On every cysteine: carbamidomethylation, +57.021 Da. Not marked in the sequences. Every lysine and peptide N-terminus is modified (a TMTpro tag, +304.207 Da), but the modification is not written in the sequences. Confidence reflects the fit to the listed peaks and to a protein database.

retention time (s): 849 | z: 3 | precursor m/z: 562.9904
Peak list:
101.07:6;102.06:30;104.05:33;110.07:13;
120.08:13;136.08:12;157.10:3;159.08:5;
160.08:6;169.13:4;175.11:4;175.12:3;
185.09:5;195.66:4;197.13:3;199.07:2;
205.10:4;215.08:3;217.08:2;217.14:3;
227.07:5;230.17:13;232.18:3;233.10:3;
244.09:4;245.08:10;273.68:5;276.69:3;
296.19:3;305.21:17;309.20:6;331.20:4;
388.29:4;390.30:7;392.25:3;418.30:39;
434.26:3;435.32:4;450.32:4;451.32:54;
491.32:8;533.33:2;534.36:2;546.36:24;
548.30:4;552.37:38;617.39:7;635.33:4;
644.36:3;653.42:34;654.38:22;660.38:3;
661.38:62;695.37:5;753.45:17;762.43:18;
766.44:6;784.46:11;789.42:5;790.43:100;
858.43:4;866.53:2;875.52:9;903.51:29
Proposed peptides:
1. LQDELMTTK (confidence 99%)
Mass error: -1.5 ppm; Matched intensity: 73%; Cleavages seen: 8 of 8; From protein: Protein phosphatase 1 regulatory subunit 21 (Ppp1r21, Q3TDD9); Organism: Mus musculus; Observed mass: 1685.949 Da; Order not fixed by the main ion series: none
Marked peaks:
101.07  Imm-Q
102.06  Imm-E
104.05  Imm-M
205.10  int MT-CO
215.08  int MT-H2O
217.08  int DE-CO
227.07  int DE-H2O
233.10  int MT
244.09  int QD
245.08  int DE
276.69  y2^2+
305.21  tag ion
390.30  a1
418.30  b1
451.32  y1
534.36  y2-H2O
546.36  b2
552.37  y2
635.33  y8^2+
644.36  b3-NH3
653.42  y3
661.38  b3
762.43  a4
766.44  y4-H2O
784.46  y4
790.43  b4
875.52  a5
903.51  b5

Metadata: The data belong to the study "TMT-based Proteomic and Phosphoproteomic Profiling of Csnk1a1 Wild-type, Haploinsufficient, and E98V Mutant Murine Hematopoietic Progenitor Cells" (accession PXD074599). The sample originates from Mus musculus. SDS lysis, PAC/SP3 Lys-C/trypsin digestion, TMTpro 16-plex labelling and pooling, Ti-IMAC phosphoenrichment, high-pH fractionation (46 proteome or 12 phospho fractions), Evosep One 60 SPD, Orbitrap Exploris 480 positive Top10 DDA with HCD. Sample conditions: material: hematopoietic progenitor cells; extract: total proteome; mixed genotypes: Csnk1a1 wild type, heterozygous floxed, haploinsufficient, E98V mutant; fraction: 28. Enzyme used for proteolysis: trypsin. Run on Orbitrap Exploris 480, fragmented with HCD.